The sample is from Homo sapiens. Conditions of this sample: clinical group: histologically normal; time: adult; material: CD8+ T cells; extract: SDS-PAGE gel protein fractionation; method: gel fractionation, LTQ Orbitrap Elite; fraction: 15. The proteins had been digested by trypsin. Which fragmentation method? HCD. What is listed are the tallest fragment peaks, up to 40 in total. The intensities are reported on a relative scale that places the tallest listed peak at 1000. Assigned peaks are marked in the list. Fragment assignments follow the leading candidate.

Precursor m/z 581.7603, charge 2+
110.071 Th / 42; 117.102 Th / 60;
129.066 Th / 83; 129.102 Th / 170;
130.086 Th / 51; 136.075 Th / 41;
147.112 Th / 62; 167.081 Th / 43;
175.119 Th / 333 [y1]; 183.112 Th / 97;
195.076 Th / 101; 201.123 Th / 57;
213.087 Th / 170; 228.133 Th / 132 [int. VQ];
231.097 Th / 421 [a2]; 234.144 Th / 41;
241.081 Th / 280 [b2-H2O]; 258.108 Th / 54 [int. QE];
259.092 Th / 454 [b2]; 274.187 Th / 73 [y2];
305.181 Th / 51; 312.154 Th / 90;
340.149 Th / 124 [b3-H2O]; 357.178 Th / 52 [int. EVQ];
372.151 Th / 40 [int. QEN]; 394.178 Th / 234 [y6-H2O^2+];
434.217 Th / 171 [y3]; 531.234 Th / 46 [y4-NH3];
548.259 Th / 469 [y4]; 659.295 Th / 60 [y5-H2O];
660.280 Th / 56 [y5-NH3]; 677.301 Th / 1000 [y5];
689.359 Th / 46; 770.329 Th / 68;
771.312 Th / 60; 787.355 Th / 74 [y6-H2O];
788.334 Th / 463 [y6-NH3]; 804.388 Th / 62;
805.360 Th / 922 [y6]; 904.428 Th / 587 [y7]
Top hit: EEVQENC[Carbamidomethyl]VR
Probability correct: 99%
Mass error: -2.1 ppm
Matched intensity: 81%
Protein match: Early estrogen-induced gene 1 protein (EEIG1, Q5T9C2)
Taxon: Homo sapiens
Precursor neutral mass: 1161.506 Da